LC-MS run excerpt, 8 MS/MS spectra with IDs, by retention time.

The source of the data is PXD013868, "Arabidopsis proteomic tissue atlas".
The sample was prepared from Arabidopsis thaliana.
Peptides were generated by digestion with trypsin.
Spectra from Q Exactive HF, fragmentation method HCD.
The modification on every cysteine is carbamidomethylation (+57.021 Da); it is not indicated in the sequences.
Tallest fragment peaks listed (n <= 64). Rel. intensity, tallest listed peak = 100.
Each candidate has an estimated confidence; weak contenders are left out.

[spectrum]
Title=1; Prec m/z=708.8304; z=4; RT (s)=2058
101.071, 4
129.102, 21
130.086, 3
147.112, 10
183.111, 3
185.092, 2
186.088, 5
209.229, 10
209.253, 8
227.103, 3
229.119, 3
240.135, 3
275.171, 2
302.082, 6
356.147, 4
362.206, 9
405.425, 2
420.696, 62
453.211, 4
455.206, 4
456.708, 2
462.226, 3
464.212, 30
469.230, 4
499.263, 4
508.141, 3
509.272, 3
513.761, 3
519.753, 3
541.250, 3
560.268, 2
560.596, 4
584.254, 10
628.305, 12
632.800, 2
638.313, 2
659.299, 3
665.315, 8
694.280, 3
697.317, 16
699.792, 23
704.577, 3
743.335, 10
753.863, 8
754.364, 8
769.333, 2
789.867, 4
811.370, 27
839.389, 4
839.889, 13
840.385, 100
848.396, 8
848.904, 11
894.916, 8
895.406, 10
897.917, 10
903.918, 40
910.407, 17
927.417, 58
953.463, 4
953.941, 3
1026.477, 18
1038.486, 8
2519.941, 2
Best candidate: LDSHSQNQKPEELN[+0.9840]GQVSPDEHSGAK (probable)
Precursor mass error: -1.2 ppm
Measured neutral mass: 2831.292 Da
Residues whose order the peaks leave open: L1-D2, S3-H4, S5-Q8, P10-E11, G24-A25
Peaks accounted for:
  147.112 y1
  275.171 y3
  362.206 y4
  499.263 y5
  628.305 y6
  743.335 y7
  840.385 y8
  420.696 y8²⁺
  927.417 y9
  464.212 y9²⁺
  1026.477 y10
  897.917 y17²⁺
  229.119 b2
  453.211 b4
  910.407 b8
  1038.486 b9
  519.753 b9²⁺
  632.800 b11²⁺
  697.317 b12²⁺
  753.863 b13²⁺
  811.370 b14²⁺
  541.250 b14³⁺
  839.889 b15²⁺
  560.268 b15³⁺
  903.918 b16²⁺
  953.463 b17²⁺
  129.102 y1-H2O
  130.086 y1-NH3
  455.206 y9-H2O²⁺
  894.916 b16-H2O²⁺
  895.406 b16-NH3²⁺
  704.577 parent-NH3⁴⁺
  185.092 int(SP)
  186.088 int(GQ)
  227.103 int(PE)
  356.147 int(PEE)
  469.230 int(PEEL)
  584.254 int(PEELN[+0.9840])
  101.071 Imm-Q
  754.364 b13²⁺ iso1

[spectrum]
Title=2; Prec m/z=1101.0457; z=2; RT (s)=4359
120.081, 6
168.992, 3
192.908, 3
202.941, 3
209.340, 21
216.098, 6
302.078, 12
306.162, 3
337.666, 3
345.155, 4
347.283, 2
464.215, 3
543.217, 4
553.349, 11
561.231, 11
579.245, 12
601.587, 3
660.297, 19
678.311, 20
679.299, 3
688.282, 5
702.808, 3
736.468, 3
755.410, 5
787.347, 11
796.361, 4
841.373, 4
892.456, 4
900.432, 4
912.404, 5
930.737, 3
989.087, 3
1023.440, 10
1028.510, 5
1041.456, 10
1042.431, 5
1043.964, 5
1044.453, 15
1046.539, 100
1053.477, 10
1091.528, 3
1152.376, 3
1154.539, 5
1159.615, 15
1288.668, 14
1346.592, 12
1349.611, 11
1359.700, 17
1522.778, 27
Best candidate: GGTFTDVYAEIPGHSDGHVLK at M+1 (confident)
Measured neutral mass: 2200.077 Da (M+1 peak)
Residues whose order the peaks leave open: G1-T3, F4-T5, P12-G13, S15-D16, G17-K21
Peaks accounted for:
  553.349 y5
  755.410 y7
  892.456 y8
  1046.539 y10
  1159.615 y11
  1288.668 y12
  1359.700 y13
  1522.778 y14
  216.098 b3
  464.215 b5
  579.245 b6
  678.311 b7
  841.373 b8
  912.404 b9
  1041.456 b10
  1154.539 b11
  345.155 b4-H2O
  561.231 b6-H2O
  660.297 b7-H2O
  1023.440 b10-H2O
  1091.528 parent-H2O²⁺
  120.081 Imm-F

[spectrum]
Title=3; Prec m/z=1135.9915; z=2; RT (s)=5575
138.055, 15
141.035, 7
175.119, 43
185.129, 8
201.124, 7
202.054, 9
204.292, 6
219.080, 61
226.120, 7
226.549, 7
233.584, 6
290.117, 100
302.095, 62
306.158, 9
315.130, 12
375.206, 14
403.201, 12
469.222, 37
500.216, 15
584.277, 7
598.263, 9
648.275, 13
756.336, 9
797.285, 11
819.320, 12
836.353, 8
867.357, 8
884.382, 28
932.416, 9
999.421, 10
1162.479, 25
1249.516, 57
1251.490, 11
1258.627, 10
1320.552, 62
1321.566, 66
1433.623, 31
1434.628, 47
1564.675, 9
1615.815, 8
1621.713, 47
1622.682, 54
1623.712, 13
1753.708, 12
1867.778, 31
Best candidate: AM[+15.9949]ALNMGMLASYDQSAEYMR at M+2 (probable); alternatively AM[+15.9949]ALN[+0.9840]MGMLASYDQSAEYMR at M+1 (unlikely)
Measured neutral mass: 2269.968 Da (M+2 peak)
Residues whose order the peaks leave open: A1-M2, N5-M6, S15-A16
Peaks accounted for for the first candidate:
  175.119 y1
  306.158 y2
  469.222 y3
  598.263 y4
  756.336 y6
  884.382 y7
  999.421 y8
  1162.479 y9
  1249.516 y10
  1320.552 y11
  1433.623 y12
  1564.675 y13
  1621.713 y14
  219.080 b2
  290.117 b3
  403.201 b4
  648.275 b6
  836.353 b8
  867.357 y7-NH3
  226.120 b3-CH4SO
  500.216 b5-NH3
  819.320 b8-NH3
  375.206 a4
  185.129 int(AL)
  1321.566 y11 iso1
  1434.628 y12 iso1

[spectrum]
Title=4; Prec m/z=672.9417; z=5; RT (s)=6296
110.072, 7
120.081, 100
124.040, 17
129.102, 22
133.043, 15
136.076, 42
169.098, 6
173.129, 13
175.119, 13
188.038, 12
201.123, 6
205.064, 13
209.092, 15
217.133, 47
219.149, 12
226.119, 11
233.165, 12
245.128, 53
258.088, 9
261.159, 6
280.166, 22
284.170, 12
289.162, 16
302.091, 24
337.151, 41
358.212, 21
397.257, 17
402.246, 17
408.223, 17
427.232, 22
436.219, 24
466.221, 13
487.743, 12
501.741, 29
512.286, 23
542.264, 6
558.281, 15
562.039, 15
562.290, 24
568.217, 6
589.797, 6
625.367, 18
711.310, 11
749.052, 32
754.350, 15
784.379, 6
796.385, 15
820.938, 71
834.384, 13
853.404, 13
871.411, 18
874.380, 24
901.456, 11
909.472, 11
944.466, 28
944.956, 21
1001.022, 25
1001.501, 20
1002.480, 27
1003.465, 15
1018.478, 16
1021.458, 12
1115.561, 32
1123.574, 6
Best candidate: GM[+15.9949]EFKPQPAIPFISCPPEHIEEALLDIHK at M+1 (probable)
Measured neutral mass: 3359.672 Da (M+1 peak)
Residues whose order the peaks leave open: G1-M2, E3-Q7, P11-F12, S14-C15, P16-L24, H28-K29
Peaks accounted for:
  284.170 y2
  397.257 y3
  512.286 y4
  625.367 y5
  820.938 y14²⁺
  944.466 y16²⁺
  1001.022 y17²⁺
  749.052 y19³⁺
  205.064 b2
  834.384 b7
  466.221 b8²⁺
  1002.480 b9
  501.741 b9²⁺
  1115.561 b10
  558.281 b10²⁺
  129.102 y1-H2O
  358.212 int(IPF)
  110.072 Imm-H
  120.081 Imm-F
  133.043 Imm-C(cam)

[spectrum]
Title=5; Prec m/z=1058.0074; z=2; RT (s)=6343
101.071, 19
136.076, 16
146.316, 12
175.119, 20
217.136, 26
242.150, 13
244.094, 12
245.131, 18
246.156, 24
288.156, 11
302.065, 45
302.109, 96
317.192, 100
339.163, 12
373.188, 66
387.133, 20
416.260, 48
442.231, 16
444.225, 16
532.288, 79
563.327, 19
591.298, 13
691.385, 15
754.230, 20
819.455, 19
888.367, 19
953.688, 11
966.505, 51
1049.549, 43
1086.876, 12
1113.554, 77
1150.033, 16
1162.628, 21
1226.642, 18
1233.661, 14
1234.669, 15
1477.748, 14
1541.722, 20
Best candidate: MLQAEEDAIM[+15.9949]FQQFVAAR at M+1 (confident)
Measured neutral mass: 2114.000 Da (M+1 peak)
Residues whose order the peaks leave open: M1-L2, E6-A8
Peaks accounted for:
  175.119 y1
  246.156 y2
  317.192 y3
  416.260 y4
  563.327 y5
  691.385 y6
  819.455 y7
  966.505 y8
  1113.554 y9
  1226.642 y10
  1541.722 y13
  245.131 b2
  373.188 b3
  444.225 b4
  888.367 b8
  1049.549 y9-CH4SO
  1162.628 y10-CH4SO
  1233.661 y11-CH4SO
  217.136 a2
  242.150 int(LQ)
  442.231 int(LQAE)
  101.071 Imm-Q
  1234.669 y11-CH4SO iso1

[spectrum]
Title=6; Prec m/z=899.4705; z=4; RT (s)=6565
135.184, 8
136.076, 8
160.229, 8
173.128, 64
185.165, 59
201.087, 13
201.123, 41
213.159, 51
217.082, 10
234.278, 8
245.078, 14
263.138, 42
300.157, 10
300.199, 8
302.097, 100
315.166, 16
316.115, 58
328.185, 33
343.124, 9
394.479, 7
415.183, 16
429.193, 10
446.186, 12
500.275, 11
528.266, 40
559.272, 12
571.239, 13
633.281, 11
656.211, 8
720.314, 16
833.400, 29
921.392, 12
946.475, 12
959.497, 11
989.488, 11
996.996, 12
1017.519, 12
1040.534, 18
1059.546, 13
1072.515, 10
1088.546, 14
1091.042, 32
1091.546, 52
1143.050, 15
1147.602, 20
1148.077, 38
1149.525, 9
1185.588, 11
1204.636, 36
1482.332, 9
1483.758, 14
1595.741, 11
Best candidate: VLDEAVSSGVDIILTSGGVSM[+15.9949]GDRDFVKPLLEEK at M+3 (probable)
Measured neutral mass: 3593.853 Da (M+3 peak)
Residues whose order the peaks leave open: V1-L2, E4-A5, V6-D11, G17-K34
Peaks accounted for:
  996.996 y18²⁺
  1040.534 y19²⁺
  1091.042 y20²⁺
  1147.602 y21²⁺
  213.159 b2
  328.185 b3
  528.266 b5
  1072.515 b11
  1185.588 b12
  500.275 y4-H2O
  959.497 y17-H2O²⁺
  185.165 a2
  300.157 int(EAV)
  316.115 int(DEA)
  415.183 int(DEAV)
  1091.546 y20²⁺ iso1

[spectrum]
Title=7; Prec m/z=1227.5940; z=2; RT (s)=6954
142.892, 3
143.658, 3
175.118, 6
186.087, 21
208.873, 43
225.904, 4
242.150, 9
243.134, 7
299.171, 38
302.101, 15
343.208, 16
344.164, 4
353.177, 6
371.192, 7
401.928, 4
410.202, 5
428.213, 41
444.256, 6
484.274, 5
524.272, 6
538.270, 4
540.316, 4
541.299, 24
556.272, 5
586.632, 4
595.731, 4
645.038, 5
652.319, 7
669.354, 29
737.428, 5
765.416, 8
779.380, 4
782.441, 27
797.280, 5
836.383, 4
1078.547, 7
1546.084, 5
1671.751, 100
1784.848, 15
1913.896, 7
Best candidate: NAIELQLPSYMDGLEFGMTPAR at M+1 (confident)
Measured neutral mass: 2453.173 Da (M+1 peak)
Residues whose order the peaks leave open: N1-A2, P8-D12, G13-E15, F16-M18, P20-A21
Peaks accounted for:
  175.118 y1
  343.208 y3
  444.256 y4
  779.380 y7
  1078.547 y10
  1671.751 y15
  836.383 y15²⁺
  1784.848 y16
  186.087 b2
  299.171 b3
  428.213 b4
  541.299 b5
  669.354 b6
  782.441 b7
  410.202 b4-H2O
  524.272 b5-NH3
  765.416 b7-NH3
  242.150 int(LQ)
  243.134 int(IE)
  371.192 int(ELQ)
  484.274 int(IELQ)

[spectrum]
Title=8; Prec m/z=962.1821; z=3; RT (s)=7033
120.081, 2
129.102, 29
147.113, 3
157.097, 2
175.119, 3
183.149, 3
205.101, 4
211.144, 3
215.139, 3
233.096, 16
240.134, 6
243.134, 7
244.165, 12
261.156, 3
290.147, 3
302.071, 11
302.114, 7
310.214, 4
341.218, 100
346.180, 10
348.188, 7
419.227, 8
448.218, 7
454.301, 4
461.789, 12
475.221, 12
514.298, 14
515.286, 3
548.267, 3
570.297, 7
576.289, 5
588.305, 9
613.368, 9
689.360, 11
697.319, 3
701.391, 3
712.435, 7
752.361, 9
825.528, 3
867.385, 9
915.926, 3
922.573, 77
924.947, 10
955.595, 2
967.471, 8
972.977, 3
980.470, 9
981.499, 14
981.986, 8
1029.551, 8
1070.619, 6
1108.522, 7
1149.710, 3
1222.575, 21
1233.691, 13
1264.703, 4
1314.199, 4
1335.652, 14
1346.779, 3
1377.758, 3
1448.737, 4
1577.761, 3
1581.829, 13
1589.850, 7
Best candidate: EKIDDEYRVNMILDNLPLVVPIER at M+1 (probable)
Measured neutral mass: 2883.524 Da (M+1 peak)
Residues whose order the peaks leave open: K2-M11, I12-D14, P21-E23
Peaks accounted for:
  175.119 y1
  514.298 y4
  613.368 y5
  712.435 y6
  825.528 y7
  922.573 y8
  461.789 y8²⁺
  1149.710 y10
  1377.758 y23²⁺
  697.319 b11²⁺
  924.947 b15²⁺
  981.499 b16²⁺
  240.134 b2-H2O
  915.926 b15-H2O²⁺
  972.977 b16-NH3²⁺
  310.214 int(PLV)